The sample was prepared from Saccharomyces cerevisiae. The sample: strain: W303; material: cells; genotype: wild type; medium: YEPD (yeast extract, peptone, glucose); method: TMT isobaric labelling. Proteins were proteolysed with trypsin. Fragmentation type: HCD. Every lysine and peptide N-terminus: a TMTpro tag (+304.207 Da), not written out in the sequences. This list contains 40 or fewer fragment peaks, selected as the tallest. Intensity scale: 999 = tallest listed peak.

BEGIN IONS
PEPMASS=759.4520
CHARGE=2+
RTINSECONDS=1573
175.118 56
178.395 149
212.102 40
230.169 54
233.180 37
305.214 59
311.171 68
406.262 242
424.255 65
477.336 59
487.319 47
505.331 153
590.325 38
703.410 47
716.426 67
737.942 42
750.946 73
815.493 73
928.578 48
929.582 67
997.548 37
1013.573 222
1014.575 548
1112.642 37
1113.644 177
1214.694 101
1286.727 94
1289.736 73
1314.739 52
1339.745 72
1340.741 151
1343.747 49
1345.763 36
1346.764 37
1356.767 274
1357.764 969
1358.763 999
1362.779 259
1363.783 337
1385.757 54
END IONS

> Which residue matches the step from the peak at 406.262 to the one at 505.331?
The gap equals 99.069 and corresponds to valine (V), which has a residue mass of 99.068.

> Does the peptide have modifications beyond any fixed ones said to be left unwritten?
Nope.

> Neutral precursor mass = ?
In daltons, 1516.889, from (m/z − 1.00728) × 2.

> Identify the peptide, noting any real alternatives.
TVPNVIIGGTSR
Conf.: high
Lower-ranked matches: none

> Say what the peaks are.
175.118	y1
590.325	y6
703.410	y7
1013.573	y10
1112.642	y11
406.262	b1
505.331	b2
716.426	b4
815.493	b5
928.578	b6
487.319	b2-H2O
477.336	a2
305.214	intact tag

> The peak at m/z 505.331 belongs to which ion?
m/z 505.331 corresponds to b2, i.e. the first 2 residues (TV), charge 1+.

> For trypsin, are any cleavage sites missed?
None.

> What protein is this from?
Monothiol glutaredoxin-7 (GRX7, P38068), residues 154 to 165.

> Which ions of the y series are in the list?
y1, y6, y7, y10 and y11.